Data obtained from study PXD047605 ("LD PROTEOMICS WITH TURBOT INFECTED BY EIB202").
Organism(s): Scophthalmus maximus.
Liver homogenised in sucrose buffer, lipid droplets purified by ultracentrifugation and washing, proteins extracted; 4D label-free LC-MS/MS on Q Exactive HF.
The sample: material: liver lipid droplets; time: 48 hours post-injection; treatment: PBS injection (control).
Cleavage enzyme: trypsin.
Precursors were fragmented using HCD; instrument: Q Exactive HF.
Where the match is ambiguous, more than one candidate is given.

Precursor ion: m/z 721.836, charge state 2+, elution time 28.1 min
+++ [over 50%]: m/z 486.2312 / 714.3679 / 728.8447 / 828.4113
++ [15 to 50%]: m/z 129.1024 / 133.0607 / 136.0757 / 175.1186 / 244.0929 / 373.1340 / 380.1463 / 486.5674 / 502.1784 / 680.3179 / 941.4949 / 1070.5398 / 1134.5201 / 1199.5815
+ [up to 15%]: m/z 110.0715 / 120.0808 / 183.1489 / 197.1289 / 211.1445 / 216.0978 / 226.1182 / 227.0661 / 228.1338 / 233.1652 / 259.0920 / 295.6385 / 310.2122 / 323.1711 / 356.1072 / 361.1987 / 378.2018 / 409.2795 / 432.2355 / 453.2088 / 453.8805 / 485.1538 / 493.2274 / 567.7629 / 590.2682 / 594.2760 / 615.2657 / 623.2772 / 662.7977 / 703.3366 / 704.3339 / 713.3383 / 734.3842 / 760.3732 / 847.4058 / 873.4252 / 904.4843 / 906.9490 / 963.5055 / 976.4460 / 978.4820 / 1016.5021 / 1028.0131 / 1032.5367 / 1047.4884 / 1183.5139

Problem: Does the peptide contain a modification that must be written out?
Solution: No, nothing to report.

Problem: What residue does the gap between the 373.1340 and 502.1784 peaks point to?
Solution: The residue matching the gap of 129.0444 is glutamate (E), residue mass 129.0426.

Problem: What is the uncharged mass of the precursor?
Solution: That works out to 1441.657 Da: (m/z − 1.00728) × 2.

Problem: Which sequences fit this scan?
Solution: DQEELNPNAAWR
Match confidence: 99%
Other contenders: none found

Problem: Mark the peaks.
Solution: y6 at 714.37, y7 at 828.41, b2 at 244.09, y8 at 941.49, y10 at 1199.58, y9 at 1070.54, b4 at 502.18, y1 at 175.12, b3 at 373.13, b4-NH3 at 485.15, y2 at 361.20, b2-NH3 at 227.07, y3 at 432.24, a2 at 216.10, b5 at 615.27, b3-NH3 at 356.11

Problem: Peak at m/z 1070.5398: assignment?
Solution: That peak, m/z 1070.5398, is y9: the last 9 residues (ELNPNAAWR), charge 1+.